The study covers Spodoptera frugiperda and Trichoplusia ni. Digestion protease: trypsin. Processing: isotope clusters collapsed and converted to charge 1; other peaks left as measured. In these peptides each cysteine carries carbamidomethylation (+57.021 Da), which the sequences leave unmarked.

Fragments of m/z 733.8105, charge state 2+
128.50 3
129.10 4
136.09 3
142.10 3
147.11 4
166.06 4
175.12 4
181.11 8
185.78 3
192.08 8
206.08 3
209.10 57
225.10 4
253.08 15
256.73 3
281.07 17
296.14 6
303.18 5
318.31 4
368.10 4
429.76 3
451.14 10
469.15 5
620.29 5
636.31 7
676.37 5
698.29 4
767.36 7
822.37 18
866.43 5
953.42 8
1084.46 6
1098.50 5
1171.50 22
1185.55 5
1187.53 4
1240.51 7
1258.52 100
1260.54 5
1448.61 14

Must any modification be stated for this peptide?
None to report.

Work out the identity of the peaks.
175.12 -> y1, 181.11 -> a2, 209.10 -> b2, 225.10 -> int(HS), 296.14 -> b3, 303.18 -> y2, 636.31 -> y5, 698.29 -> y12++, 822.37 -> y7, 953.42 -> y8, 1084.46 -> y9, 1171.50 -> y10, 1240.51 -> y11-H2O, 1258.52 -> y11

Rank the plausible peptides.
AHSSMMGEGFEQR
Assignment confidence: 99%